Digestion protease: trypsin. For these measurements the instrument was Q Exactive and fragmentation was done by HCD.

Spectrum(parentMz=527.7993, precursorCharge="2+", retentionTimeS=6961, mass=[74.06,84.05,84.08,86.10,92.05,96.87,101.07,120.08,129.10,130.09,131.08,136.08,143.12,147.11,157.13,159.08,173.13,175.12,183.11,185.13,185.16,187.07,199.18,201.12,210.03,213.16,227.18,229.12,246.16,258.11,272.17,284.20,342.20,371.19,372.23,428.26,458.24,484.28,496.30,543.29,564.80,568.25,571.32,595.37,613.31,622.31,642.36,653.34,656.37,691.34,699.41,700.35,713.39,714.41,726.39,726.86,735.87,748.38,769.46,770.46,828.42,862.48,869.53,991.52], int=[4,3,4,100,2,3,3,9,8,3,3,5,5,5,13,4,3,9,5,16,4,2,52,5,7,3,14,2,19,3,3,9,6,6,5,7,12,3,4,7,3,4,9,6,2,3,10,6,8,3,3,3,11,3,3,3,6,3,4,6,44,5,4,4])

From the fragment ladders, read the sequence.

Neutral precursor mass: 1053.584 Da, from m/z 527.7993 at charge 2+.

y ladder, read from the C-terminal end, beginning with water plus a proton (19.018):
y1 175.12: +156.10 = R
y2 246.16: +71.04 = A
y4 458.24: +212.08 = a gap (could be D + P, in either order)
y5 571.32: +113.08 = L/I
y6 642.36: +71.04 = A
y7 713.39: +71.03 = A
y8 828.42: +115.03 = D
From the final y ion to the whole peptide (MH+): 226.17 = tentatively L/I + L/I

b-ion series, N-terminus onward, starting at 1.007 (a proton):
b2 227.18: +226.17 = tentatively L/I + L/I
b3 342.20: +115.02 = D
b5 484.28: +142.08 = tentatively A + A

What the steps support is {226.17}DAAL{212.08}AR; they leave the rest open. L is written for L/I.

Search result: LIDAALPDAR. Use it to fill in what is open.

226.17 Da is LI, whose residues add up to 226.168.
212.08 Da is PD, whose residues add up to 212.080.
Calculated mass 1053.582 Da; observed 1053.584 Da.

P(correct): 0.99
Fragment annotation: 175.12 y1, 246.16 y2, 458.24 y4, 571.32 y5, 642.36 y6, 713.39 y7, 828.42 y8, 227.18 b2, 342.20 b3, 484.28 b5, 199.18 a2, 159.08 int(DA-CO), 187.07 int(DA), 201.12 int(ID-CO), 229.12 int(ID), 258.11 int(DAA), 371.19 int(IDAA), 86.10 imm. L/I
Probable second peptide in the scan: LAVLLGNPQK (2+, m/z 526.83): 147.11 y1, 185.13 b2, 284.20 b3, 372.23 y3, 543.29 y5, 656.37 y6, 769.46 y7